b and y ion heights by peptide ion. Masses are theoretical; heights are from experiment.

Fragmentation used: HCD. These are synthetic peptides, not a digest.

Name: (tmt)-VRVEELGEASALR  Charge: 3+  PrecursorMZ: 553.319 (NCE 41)
(175.119, 10000)[y1+] (223.640, 100)[y4++] (243.174, 2400)[b2++] (288.203, 900)[y2+] (292.708, 200)[b3++]
(329.239, 1200)[b1+] (357.229, 2900)[b4++] (359.240, 1100)[y3+] (421.750, 3601)[b5++] (446.272, 2600)[y4+]
(478.292, 900)[b6++] (485.340, 200)[b2+] (506.803, 2500)[b7++] (517.309, 5801)[y5+] (571.324, 9502)[b8++]
(606.843, 5601)[b9++] (646.352, 1700)[y6+] (650.359, 4199)[b10++] (665.360, 300)[y12++] (685.878, 800)[b11++]
(703.373, 7700)[y7+] (713.451, 400)[b4+] (816.457, 2800)[y8+] (842.493, 900)[b5+] (945.500, 1400)[y9+]
(955.577, 300)[b6+] (1012.599, 600)[b7+] (1074.543, 900)[y10+] (1141.641, 800)[b8+] (1173.611, 800)[y11+]
(1212.679, 300)[b9+] (1299.711, 400)[b10+] (1370.748, 100)[b11+]

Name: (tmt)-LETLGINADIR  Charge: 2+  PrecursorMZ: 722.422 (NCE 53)
(175.119, 8901)[y1+] (288.203, 10000)[y2+] (343.254, 2500)[b1+] (472.297, 3601)[b2+] (573.345, 2500)[b3+]
(686.429, 800)[b4+] (743.450, 1801)[b5+] (856.534, 100)[b6+]

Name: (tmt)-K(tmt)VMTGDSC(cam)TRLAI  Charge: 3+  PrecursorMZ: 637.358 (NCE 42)
(132.102, 1300)[y1+] (203.139, 1400)[y2+] (294.218, 7402)[b1++] (343.752, 4500)[b2++] (409.272, 3899)[b3++]
(459.796, 1400)[b4++] (472.324, 800)[y4+] (488.307, 1200)[b5++] (545.820, 10000)[b6++] (573.372, 1000)[y5+]
(587.428, 1899)[b1+] (589.336, 3501)[b7++] (669.352, 1801)[b8++] (686.497, 300)[b2+] (719.875, 1600)[b9++]
(733.403, 700)[y6+] (797.926, 300)[b10++] (817.537, 400)[b3+] (820.435, 7700)[y7+] (992.483, 1400)[y9+]
(1090.633, 500)[b6+] (1093.531, 1500)[y10+] (1224.571, 1300)[y11+] (1323.640, 1100)[y12+] (1594.845, 200)[b10+]

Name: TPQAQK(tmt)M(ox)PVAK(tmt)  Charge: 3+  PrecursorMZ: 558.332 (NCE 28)
(199.108, 800)[b2+] (322.221, 2200)[y4++] (376.276, 1100)[y1+] (395.738, 700)[y5++] (398.203, 1200)[b4+]
(442.264, 4299)[b6++] (447.313, 4099)[y2+] (515.781, 10000)[b7++] (546.381, 700)[y3+] (574.367, 3601)[y6++]
(613.842, 2800)[b9++] (638.397, 3701)[y7++] (643.434, 8901)[y4+] (673.915, 5098)[y8++] (737.944, 2200)[y9++]
(790.469, 1100)[y5+] (1030.555, 600)[b7+]

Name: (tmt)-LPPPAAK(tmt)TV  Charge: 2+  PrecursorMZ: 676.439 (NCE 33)
(343.254, 10000)[b1+] (408.263, 800)[y6++] (440.307, 700)[b2+] (456.789, 2800)[y7++] (505.316, 8101)[y8++]
(567.376, 300)[b7++] (576.392, 200)[y3+] (617.900, 200)[b8++] (647.429, 300)[y4+] (718.466, 100)[y5+]
(815.519, 1300)[y6+] (912.572, 1300)[y7+] (1009.624, 6802)[y8+]

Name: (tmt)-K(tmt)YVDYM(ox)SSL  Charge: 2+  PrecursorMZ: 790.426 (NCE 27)
(132.102, 100)[y1+] (219.134, 500)[y2+] (306.166, 400)[y3+] (453.201, 300)[y4+] (482.797, 10000)[b4++]
(564.329, 2200)[b5++] (587.428, 800)[b1+] (616.265, 700)[y5+] (637.846, 6001)[b6++] (681.362, 5000)[b7++]
(724.878, 5400)[b8++] (750.491, 300)[b2+] (849.560, 700)[b3+] (964.587, 1500)[b4+] (993.423, 100)[y8+]
(1127.650, 500)[b5+] (1274.686, 400)[b6+] (1361.718, 200)[b7+]

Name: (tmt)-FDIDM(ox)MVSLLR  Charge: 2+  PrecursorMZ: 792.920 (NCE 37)
(175.119, 7998)[y1+] (288.203, 800)[y2+] (377.239, 3101)[b1+] (401.287, 900)[y3+] (488.319, 1100)[y4+]
(492.266, 10000)[b2+] (587.388, 700)[y5+] (605.350, 1700)[b3+] (718.428, 1700)[y6+] (720.377, 9502)[b4+]
(865.463, 900)[y7+] (867.412, 2000)[b5+] (980.490, 300)[y8+] (998.452, 1300)[b6+] (1093.574, 700)[y9+]
(1097.521, 500)[b7+] (1184.553, 500)[b8+] (1208.601, 400)[y10+] (1297.637, 300)[b9+] (1410.721, 300)[b10+]